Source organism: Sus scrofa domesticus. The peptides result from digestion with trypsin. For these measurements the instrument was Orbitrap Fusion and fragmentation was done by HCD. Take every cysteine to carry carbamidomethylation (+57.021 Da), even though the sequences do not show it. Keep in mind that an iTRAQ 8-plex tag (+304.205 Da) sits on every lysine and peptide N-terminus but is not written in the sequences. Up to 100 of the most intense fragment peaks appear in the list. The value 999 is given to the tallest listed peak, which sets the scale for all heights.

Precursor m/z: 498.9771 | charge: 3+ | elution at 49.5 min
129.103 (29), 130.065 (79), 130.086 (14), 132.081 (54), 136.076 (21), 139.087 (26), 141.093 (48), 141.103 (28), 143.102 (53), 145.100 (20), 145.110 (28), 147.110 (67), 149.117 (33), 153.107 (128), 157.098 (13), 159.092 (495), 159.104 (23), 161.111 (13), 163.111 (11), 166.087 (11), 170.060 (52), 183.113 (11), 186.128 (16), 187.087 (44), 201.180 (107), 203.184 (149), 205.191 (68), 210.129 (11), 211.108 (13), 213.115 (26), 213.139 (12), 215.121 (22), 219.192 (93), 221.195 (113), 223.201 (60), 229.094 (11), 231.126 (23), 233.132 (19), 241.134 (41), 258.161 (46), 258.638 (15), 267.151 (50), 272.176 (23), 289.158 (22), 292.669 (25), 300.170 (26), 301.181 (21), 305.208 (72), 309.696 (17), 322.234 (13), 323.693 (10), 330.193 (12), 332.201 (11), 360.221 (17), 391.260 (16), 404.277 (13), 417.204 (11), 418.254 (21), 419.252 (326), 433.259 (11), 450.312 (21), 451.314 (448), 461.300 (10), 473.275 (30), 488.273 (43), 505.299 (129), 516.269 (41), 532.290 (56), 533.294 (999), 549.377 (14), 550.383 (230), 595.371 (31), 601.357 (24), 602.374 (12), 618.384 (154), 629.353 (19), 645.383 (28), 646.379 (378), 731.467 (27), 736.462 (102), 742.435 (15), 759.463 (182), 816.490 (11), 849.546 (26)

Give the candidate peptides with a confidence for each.
#1 NNILWVK, secure

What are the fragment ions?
{"159.09": "imm W", "272.18": "internal LW-CO", "300.17": "internal LW", "305.21": "intact tag", "360.22": "y(3)-NH3++", "391.26": "a(1)", "419.25": "b(1)", "451.31": "y(1)", "505.30": "a(2)", "516.27": "b(2)-NH3", "533.29": "b(2)", "550.38": "y(2)", "618.38": "a(3)", "629.35": "b(3)-NH3", "646.38": "b(3)", "731.47": "a(4)", "736.46": "y(3)", "742.44": "b(4)-NH3", "759.46": "b(4)", "849.55": "y(4)"}

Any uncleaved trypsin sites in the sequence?
No missed sites.

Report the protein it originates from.
Titin (A0A480SN35), residues 17158 to 17164; it is shared, with other genes numbering 19.